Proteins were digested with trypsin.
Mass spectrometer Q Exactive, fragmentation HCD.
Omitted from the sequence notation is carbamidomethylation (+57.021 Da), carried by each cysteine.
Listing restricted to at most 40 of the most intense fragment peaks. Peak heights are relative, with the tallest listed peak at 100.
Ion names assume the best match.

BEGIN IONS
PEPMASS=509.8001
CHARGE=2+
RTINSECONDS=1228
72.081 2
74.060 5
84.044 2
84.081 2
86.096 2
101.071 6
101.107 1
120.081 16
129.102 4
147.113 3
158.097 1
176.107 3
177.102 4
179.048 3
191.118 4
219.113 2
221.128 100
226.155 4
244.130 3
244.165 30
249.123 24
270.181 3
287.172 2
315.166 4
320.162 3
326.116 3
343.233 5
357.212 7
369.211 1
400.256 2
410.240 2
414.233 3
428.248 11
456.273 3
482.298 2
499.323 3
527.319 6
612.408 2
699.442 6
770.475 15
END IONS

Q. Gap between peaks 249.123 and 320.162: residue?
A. Gap: 71.039 | Match: alanine (A) | Residue mass: 71.037

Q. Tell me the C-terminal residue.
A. K, lysine.

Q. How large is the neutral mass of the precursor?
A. The m/z less the proton mass (1.00728), all multiplied by 2, is 1017.586 Da.

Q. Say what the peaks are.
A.
147.11 y(1)
244.17 y(2)
343.23 y(3)
612.41 y(6)
699.44 y(7)
770.48 y(8)
249.12 b(2)
320.16 b(3)
129.10 y(1)-H2O
226.16 y(2)-H2O
74.06 a(1)
221.13 a(2)
191.12 int(FA-CO)
219.11 int(FA)
244.13 int(SGV)
270.18 int(GVL)
315.17 int(ASGV)
357.21 int(SGVL)
72.08 Imm-V
84.08 Imm-K-NH3
86.10 Imm-L/I
101.11 Imm-K
120.08 Imm-F

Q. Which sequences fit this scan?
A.
* TFASGVLVPK | 99%

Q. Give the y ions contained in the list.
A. y1, y2, y3, y6, y7 and y8.

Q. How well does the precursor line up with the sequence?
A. From the calculated m/z, 509.8002, an error of -0.2 ppm follows.

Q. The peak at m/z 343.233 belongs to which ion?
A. The annotation at m/z 343.233 is y(3), which stands for the last 3 residues (VPK), charge 1+.

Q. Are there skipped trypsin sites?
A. It has none.